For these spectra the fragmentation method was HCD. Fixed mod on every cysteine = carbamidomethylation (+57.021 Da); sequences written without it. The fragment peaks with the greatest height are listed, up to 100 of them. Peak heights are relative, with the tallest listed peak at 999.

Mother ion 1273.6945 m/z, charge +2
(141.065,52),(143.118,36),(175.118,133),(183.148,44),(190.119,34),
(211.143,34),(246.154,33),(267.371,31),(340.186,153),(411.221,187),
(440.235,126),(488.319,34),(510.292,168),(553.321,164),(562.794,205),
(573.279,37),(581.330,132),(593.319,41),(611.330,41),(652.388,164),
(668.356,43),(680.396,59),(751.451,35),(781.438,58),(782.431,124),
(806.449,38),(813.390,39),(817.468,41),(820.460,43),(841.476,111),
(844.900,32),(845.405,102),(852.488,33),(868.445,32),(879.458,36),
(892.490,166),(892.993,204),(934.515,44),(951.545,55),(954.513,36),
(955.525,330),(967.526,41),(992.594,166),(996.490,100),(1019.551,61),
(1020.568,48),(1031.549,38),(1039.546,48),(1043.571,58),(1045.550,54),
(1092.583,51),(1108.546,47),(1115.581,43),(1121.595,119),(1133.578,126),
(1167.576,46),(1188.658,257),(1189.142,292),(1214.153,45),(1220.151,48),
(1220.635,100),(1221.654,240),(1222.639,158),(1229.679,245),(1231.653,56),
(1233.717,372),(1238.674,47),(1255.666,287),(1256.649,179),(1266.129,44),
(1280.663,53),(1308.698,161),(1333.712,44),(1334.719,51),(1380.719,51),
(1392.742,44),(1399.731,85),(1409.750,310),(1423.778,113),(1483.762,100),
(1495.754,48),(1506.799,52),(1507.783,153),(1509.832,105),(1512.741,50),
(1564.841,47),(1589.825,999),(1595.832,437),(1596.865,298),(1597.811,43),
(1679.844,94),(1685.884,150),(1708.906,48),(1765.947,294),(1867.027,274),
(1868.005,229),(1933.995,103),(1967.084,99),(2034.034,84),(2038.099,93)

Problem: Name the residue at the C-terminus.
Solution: It is glycine (G).

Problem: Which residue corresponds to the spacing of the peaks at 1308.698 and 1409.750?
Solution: With a residue mass of 101.048, threonine (T) matches the gap of 101.052.

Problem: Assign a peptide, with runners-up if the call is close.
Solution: AVPLEAVTGLSVTSGGDQLVVLHARG (0.99)

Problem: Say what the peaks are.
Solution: 440.24 (y_4), 553.32 (y_5), 652.39 (y_6), 751.45 (y_7), 992.59 (y_9), 1221.65 (y_12), 1308.70 (y_13), 1409.75 (y_14), 1595.83 (y_16), 1708.91 (y_17), 1765.95 (y_18), 1867.03 (y_19), 1188.66 (y_24++), 510.29 (b_5), 581.33 (b_6), 680.40 (b_7), 781.44 (b_8), 951.55 (b_10), 1238.67 (b_13), 1392.74 (y_14-NH3), 1229.68 (y_25-NH3++), 820.46 (b_9-H2O), 1020.57 (b_11-H2O), 143.12 (a_2), 340.19 (int PLE), 411.22 (int PLEA)

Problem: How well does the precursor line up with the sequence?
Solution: Referenced to the computed m/z of 1273.7005, the error is -4.7 ppm.